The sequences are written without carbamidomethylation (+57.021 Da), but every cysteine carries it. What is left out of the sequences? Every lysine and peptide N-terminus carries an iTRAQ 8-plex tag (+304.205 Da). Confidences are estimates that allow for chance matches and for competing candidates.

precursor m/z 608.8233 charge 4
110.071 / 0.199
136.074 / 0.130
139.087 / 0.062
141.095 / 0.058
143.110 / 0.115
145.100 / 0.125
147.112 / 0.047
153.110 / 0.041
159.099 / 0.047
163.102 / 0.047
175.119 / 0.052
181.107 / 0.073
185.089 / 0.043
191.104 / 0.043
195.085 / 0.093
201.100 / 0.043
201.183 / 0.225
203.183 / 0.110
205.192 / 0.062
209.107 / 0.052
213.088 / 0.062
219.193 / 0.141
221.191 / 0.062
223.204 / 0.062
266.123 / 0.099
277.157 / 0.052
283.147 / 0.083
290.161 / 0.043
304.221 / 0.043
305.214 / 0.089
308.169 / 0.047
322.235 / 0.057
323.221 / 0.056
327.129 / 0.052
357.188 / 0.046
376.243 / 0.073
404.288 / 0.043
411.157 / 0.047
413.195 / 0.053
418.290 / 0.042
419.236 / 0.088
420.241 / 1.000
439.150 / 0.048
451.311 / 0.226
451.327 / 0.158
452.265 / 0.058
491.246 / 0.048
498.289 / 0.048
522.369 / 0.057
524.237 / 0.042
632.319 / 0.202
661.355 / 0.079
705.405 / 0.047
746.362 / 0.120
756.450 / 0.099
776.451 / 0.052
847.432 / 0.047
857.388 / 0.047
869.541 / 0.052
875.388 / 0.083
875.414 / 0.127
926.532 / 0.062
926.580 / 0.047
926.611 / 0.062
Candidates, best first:
- DPDNELYFAHGLFSAK, 99%
Mods: only the fixed ones
Elemental formula: C98[13C]14H166N26[15N]2O32
Monoisotopic mass: 2431.2633 Da
Protein: Phosphatidylinositol-specific phospholipase C X domain-containing protein (PLCXD3, A0ABI7Z403)
Location: 105-120
Species: Felis catus
Neutral mass: 2431.264 Da
Stretches of unproven order: P2-D3, L6-H10, F13-A15
Identified fragments: 451.311 (y_1), 756.450 (y_4), 869.541 (y_5), 926.580 (y_6), 420.241 (b_1), 632.319 (b_3), 746.362 (b_4), 875.414 (b_5), 857.388 (b_5-H2O), 266.123 (int AHG), 327.129 (int PDN), 413.195 (int FAHG), 110.071 (imm(H)), 136.074 (imm(Y)), 305.214 (cleaved tag)

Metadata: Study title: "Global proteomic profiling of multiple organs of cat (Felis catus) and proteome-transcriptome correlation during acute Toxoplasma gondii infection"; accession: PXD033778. Organism: Felis catus. Conditions of this sample: time: 7 days post-infection. The proteins had been digested by trypsin. Which instrument? TripleTOF 5600.